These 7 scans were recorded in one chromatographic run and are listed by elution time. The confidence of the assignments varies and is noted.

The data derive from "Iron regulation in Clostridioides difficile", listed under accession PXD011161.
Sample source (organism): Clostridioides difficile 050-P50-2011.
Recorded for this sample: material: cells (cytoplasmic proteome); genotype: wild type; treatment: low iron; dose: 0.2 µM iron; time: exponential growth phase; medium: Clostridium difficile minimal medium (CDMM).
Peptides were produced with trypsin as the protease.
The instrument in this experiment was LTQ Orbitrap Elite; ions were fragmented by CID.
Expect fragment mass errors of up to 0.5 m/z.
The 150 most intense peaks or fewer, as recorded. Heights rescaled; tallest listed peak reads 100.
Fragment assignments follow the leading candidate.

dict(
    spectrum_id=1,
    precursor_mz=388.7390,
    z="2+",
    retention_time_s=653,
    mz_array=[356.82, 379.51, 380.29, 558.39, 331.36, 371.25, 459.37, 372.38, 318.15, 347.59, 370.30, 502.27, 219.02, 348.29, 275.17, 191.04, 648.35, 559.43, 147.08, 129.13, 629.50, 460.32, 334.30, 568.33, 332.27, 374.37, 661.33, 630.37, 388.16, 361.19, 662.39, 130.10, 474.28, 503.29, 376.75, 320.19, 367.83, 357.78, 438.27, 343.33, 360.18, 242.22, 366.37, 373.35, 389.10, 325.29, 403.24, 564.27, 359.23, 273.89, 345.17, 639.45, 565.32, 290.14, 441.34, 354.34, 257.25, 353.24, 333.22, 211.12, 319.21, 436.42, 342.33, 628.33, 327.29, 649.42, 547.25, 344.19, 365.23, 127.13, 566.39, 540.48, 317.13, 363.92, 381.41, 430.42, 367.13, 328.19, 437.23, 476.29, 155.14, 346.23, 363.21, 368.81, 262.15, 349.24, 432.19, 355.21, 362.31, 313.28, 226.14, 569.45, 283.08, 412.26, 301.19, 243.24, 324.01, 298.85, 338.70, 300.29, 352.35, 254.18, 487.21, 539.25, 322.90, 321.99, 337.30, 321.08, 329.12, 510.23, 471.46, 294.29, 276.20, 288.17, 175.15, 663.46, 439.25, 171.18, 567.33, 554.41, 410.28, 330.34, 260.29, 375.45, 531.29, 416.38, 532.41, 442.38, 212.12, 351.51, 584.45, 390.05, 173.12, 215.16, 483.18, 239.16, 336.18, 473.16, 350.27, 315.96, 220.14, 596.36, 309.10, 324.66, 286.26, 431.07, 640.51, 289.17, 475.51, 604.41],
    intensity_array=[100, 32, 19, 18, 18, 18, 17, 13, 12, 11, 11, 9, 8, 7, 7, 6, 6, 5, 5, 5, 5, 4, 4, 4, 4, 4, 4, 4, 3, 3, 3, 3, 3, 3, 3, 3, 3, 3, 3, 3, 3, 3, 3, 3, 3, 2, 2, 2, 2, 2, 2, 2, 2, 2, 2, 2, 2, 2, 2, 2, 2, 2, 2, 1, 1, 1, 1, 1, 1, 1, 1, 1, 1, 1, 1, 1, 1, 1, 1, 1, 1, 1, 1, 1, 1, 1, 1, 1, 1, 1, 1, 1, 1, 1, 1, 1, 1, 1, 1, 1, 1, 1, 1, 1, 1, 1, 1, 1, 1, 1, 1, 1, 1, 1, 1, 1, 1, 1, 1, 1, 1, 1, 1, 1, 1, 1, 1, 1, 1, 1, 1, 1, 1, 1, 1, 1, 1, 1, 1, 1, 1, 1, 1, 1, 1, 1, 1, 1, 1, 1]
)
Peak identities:
129.13,y1-H2O
147.08,y1
191.04,a2
219.02,b2
275.17,y2
318.15,b3
361.19,a4
370.30,y3-H2O
371.25,y3-NH3 or b4-H2O
379.51,p-H2O(2+)
459.37,y4
460.32,y4 13C
474.28,a5
502.27,b5
503.29,b5 13C
558.39,y5
559.43,y5 13C
629.50,y6
630.37,b6
Candidate: M(+15.99)AVAIKK [70%]

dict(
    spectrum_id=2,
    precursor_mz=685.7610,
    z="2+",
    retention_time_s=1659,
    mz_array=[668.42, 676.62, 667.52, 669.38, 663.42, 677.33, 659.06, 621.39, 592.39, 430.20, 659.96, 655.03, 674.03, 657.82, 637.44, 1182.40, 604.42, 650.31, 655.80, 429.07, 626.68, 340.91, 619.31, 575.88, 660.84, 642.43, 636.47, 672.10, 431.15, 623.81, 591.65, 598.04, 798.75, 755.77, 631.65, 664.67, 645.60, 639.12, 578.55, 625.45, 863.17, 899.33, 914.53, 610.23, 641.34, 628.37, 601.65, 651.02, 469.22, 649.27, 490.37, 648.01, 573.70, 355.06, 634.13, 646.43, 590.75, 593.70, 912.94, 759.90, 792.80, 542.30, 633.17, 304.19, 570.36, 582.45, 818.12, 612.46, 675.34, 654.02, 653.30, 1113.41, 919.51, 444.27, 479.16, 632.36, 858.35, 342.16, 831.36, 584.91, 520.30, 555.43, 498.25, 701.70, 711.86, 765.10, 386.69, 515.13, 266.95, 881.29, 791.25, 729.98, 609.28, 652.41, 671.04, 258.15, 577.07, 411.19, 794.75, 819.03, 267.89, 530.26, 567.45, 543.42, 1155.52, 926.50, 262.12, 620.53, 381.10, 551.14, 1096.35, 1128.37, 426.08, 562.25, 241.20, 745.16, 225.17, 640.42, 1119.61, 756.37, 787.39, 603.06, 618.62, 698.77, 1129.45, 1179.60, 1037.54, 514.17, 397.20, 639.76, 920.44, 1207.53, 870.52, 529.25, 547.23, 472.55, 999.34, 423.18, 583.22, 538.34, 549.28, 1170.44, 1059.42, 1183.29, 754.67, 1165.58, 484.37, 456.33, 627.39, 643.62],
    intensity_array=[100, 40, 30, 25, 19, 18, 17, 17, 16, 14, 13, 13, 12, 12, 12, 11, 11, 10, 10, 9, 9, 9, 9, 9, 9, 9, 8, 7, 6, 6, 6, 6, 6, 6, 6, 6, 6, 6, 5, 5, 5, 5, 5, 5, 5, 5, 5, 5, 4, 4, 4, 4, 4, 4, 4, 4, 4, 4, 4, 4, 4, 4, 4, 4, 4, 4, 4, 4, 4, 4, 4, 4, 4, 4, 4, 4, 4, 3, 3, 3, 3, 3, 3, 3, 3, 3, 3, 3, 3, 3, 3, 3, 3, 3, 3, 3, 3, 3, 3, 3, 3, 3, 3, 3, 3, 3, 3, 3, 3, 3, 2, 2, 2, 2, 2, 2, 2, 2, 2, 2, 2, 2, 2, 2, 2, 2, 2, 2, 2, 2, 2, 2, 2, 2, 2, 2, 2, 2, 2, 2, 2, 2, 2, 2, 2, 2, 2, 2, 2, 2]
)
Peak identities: nothing assigned
Candidate: none found

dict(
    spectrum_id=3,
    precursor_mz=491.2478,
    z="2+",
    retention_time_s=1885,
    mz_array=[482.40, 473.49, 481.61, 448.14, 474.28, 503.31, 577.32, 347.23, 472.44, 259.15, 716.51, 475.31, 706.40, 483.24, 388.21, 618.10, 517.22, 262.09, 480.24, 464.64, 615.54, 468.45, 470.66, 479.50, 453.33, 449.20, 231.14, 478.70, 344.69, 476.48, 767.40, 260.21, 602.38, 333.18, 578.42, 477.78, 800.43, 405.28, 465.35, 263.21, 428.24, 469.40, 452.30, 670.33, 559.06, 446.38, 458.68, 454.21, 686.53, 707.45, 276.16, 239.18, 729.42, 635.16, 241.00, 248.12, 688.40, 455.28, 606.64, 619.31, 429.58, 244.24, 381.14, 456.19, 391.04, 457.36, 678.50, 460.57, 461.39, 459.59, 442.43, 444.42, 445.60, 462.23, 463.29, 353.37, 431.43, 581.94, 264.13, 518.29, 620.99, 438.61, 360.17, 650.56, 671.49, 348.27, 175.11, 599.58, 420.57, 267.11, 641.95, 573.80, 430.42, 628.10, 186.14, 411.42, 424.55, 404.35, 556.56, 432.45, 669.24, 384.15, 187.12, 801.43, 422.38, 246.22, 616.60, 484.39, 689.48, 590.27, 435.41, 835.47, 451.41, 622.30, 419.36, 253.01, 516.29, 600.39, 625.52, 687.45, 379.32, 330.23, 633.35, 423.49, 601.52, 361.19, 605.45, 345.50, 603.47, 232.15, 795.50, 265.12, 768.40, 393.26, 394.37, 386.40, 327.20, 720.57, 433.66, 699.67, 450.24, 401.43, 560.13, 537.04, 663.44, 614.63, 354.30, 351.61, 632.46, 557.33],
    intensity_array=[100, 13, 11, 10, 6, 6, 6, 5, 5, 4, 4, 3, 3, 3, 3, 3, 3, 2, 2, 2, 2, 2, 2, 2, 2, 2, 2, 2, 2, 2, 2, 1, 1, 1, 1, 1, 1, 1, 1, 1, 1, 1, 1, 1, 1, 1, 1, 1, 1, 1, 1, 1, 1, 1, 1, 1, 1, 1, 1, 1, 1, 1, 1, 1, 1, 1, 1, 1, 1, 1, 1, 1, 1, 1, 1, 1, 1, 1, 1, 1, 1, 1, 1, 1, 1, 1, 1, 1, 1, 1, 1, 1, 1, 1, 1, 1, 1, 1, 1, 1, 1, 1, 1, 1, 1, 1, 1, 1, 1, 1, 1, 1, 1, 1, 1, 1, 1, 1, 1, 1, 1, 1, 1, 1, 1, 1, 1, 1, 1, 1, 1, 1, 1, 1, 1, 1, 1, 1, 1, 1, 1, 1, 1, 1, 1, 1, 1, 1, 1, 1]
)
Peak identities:
259.15,b2-NH3
347.23,y3
388.21,b3-NH3
448.14,y4
449.20,y4 13C
482.40,p-H2O(2+)
517.22,b4-NH3
518.29,b4-NH3 13C
577.32,y5
578.42,y5 13C
618.10,b5-NH3
706.40,y6
707.45,y6 13C
Candidate: QFEETSLK [98%]
Explained intensity: 47%
Order not shown by the fragments: Q1-F2, S6-K8

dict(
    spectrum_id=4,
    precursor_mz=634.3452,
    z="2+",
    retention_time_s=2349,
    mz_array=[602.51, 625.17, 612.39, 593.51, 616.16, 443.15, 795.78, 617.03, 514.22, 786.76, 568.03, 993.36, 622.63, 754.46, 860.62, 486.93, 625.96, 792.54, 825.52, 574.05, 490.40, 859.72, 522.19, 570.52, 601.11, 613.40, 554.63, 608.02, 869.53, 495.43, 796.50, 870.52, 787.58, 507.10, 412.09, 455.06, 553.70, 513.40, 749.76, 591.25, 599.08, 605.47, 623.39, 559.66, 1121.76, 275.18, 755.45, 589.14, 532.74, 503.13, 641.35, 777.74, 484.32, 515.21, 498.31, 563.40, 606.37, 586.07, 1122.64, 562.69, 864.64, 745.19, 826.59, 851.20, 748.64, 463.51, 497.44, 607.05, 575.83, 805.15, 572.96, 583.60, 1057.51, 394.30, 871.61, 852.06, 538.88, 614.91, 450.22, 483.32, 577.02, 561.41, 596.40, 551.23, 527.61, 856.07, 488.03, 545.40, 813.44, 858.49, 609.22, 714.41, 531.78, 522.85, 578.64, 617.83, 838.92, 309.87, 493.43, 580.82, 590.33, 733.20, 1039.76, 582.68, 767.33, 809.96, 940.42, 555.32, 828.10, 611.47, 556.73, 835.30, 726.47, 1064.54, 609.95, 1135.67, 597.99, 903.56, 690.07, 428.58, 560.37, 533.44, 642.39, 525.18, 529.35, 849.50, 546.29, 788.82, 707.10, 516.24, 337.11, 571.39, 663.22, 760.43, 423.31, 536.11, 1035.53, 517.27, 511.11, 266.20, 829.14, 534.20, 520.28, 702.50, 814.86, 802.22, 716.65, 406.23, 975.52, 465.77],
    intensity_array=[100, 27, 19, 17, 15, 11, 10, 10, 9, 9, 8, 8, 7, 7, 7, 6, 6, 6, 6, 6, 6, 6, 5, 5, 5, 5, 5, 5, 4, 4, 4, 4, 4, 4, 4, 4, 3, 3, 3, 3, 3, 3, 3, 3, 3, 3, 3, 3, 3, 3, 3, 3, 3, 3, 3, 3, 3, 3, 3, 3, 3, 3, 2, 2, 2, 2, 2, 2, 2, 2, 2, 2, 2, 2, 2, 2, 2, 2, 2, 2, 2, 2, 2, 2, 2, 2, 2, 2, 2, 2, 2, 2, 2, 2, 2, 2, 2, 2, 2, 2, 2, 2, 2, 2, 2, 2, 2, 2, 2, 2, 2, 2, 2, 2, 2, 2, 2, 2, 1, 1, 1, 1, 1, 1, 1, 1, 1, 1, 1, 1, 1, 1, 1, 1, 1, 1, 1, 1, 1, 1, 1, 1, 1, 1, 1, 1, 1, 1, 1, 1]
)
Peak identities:
275.18,y2
443.15,b4
483.32,y4
514.22,b5
515.21,b5 13C
625.17,p-H2O(2+)
641.35,y6
642.39,y6 13C
754.46,y7
755.45,y7 13C
825.52,y8
826.59,y8 13C
Candidate: (-17.03)-QIAM(+15.99)ALSAAHKK [99%]
Explained intensity: 13%
Order not shown by the fragments: Q1-M4, S7-A8, A9-H10

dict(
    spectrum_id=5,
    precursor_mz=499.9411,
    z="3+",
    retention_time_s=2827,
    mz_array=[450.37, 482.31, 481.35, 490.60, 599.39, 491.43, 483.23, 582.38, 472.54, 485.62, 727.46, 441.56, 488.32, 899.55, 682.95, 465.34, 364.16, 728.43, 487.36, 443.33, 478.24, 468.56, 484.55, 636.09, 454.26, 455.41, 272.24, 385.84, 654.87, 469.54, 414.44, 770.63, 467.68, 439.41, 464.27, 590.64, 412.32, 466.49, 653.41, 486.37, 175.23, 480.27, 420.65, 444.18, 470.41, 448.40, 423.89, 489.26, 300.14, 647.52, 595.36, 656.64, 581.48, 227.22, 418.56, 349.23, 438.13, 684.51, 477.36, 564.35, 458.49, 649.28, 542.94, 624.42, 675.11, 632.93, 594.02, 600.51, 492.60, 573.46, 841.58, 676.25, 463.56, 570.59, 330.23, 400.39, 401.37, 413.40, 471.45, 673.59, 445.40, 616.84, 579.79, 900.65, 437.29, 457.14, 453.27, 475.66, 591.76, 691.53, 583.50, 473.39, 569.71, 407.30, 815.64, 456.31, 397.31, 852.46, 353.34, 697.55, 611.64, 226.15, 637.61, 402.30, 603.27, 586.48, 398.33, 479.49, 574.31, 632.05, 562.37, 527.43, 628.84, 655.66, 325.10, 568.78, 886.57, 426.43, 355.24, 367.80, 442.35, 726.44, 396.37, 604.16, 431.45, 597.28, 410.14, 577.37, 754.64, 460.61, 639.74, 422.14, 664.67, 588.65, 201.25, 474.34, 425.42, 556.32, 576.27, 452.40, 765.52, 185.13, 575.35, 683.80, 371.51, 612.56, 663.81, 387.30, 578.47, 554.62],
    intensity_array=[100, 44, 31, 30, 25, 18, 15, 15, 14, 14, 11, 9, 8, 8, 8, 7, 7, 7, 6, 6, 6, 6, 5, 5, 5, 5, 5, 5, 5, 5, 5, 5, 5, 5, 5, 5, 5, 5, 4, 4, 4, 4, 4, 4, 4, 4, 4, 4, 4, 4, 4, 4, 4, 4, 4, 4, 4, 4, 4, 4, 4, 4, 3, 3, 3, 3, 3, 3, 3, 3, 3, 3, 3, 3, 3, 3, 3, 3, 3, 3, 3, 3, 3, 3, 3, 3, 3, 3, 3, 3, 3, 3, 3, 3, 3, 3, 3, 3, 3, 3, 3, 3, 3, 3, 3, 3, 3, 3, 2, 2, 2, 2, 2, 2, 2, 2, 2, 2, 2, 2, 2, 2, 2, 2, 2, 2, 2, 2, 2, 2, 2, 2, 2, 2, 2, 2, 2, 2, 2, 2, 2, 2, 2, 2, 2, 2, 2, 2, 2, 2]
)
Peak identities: nothing assigned
Candidate: no confident match

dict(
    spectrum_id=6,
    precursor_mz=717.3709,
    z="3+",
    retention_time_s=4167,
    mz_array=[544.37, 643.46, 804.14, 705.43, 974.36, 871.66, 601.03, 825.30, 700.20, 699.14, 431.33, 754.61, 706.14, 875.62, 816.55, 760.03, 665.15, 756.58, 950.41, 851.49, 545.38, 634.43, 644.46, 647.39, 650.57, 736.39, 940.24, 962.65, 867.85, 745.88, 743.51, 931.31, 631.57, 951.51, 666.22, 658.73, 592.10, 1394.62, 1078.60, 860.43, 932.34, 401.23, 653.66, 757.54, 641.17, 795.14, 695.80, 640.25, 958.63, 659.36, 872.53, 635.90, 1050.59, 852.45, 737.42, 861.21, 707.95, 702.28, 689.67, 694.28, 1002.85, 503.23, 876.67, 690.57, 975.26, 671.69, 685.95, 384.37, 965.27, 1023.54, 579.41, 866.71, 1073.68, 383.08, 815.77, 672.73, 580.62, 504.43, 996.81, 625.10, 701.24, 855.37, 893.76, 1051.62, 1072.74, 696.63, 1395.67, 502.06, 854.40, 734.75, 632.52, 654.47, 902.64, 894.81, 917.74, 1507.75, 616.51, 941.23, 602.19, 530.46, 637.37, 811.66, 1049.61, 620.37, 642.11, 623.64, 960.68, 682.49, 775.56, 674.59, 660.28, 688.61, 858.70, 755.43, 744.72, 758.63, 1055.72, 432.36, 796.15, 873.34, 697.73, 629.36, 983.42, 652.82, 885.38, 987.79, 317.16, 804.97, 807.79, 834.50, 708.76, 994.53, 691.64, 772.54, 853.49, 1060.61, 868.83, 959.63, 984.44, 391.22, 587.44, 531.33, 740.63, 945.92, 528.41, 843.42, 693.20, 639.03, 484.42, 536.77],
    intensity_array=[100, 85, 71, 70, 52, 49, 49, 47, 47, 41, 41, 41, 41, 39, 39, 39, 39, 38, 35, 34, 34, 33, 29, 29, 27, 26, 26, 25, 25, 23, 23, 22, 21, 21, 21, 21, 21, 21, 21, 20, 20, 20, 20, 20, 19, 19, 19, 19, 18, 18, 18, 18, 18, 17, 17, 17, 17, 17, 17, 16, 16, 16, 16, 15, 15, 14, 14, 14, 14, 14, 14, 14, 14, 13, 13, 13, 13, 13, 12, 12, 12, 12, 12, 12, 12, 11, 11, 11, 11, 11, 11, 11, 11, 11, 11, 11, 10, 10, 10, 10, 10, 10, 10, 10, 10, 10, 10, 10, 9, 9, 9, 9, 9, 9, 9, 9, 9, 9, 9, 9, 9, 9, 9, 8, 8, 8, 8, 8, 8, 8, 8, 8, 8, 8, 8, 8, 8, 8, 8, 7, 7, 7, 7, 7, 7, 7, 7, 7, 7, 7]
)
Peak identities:
401.23,b4
431.33,y4
432.36,y4 13C
484.42,b5-H2O
536.77,y10(2+)
544.37,y5
545.38,y5 13C
601.03,y11(2+)
643.46,y6
644.46,y6 13C
647.39,b6-H2O
650.57,y12(2+)
707.95,y13(2+)
736.39,b7
743.51,y14(2+)
754.61,b14(2+)
756.58,y7
757.54,y7 13C
804.14,b15(2+)
825.30,y15(2+)
851.49,b8 or b16-H2O(2+)
860.43,b16(2+)
871.66,y8
872.53,y8 13C
875.62,y16(2+)
917.74,b17(2+)
940.24,y17(2+)
950.41,b9
951.51,b9 13C
958.63,y9
959.63,y9 13C
974.36,b18(2+)
996.81,y18(2+)
1060.61,b10-H2O
1072.74,y10
1078.60,b10
1394.62,b13
1395.67,b13 13C
1507.75,b14
Candidate: SALETYADVQNSDIVINLGK [99%]
Explained intensity: 41%
Order not shown by the fragments: S1-A2, G19-K20

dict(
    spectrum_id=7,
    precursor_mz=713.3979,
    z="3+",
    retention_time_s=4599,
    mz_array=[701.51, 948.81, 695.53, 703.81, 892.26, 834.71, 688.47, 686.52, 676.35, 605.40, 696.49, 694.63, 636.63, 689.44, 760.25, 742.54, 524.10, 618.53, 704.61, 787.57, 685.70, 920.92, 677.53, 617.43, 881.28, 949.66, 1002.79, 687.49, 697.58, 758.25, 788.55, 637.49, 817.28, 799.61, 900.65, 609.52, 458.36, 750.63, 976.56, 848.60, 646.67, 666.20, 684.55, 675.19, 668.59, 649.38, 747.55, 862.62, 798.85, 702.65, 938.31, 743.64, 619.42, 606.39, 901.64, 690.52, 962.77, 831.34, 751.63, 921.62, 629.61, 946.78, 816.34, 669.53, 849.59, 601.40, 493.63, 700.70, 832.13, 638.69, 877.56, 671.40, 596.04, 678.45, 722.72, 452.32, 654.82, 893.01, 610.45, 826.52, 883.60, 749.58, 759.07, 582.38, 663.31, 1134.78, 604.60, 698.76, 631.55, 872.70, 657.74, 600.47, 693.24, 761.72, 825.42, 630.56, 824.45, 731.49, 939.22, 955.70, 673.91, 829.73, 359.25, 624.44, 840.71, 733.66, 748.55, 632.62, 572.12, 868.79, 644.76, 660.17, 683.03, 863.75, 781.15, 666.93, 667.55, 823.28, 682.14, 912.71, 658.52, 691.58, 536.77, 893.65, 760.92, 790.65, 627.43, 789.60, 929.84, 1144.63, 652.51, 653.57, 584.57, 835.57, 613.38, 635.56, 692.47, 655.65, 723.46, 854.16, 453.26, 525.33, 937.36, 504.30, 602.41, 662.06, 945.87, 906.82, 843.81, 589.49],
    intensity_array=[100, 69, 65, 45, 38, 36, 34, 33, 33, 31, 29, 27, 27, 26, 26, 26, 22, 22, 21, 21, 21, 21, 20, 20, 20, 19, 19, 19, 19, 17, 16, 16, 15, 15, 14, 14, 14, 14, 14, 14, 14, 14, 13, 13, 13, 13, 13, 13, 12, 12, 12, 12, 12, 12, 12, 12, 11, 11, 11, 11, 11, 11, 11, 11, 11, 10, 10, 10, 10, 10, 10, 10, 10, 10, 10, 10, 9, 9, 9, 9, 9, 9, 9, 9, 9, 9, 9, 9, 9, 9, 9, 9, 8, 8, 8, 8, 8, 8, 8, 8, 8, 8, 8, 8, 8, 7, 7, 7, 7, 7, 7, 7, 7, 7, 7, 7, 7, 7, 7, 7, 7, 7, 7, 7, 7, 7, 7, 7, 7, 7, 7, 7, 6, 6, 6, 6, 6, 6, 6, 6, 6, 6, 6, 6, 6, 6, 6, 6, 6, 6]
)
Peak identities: nothing assigned
Candidate: unknown